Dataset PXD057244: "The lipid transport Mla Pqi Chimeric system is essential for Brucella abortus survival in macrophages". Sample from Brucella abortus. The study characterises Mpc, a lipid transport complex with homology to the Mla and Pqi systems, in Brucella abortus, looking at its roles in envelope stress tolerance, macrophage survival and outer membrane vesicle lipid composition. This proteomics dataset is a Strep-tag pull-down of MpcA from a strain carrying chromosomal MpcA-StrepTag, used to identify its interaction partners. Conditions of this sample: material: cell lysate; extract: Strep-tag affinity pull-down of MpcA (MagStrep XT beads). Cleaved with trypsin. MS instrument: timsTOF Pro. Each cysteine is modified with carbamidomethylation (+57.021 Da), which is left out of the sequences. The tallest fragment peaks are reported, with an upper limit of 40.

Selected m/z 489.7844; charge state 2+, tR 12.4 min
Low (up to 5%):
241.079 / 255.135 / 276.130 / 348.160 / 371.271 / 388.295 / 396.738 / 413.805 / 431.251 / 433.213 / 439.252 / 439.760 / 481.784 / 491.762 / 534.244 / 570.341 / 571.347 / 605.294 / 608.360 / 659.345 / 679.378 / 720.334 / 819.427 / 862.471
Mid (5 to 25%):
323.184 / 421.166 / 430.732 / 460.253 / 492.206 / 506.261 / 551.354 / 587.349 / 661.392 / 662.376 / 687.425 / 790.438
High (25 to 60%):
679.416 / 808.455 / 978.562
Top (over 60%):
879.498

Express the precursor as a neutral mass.
Take the m/z, subtract 1.00728, multiply what remains by 2, and you get 977.554 Da.

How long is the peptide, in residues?
Residues: 8.

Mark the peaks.
388.295 y_3 +LKK; 551.354 y_4 +Y; 679.416 y_5 +Q; 808.455 y_6 +E; 879.498 y_7 +A; 371.271 y_3-NH3; 662.376 y_5-NH3; 790.438 y_6-H2O; 862.471 y_7-NH3; 431.251 y_7-H2O^2; 978.562 precursor

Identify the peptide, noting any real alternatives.
* VAEQYLKK (almost certain, 99%)

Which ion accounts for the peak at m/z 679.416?
The ion y_5 gives the peak at m/z 679.416; it corresponds to the last 5 residues (QYLKK), charge 1+.

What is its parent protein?
Single-stranded DNA-binding protein (ssb, P0C118), residues 67 to 74.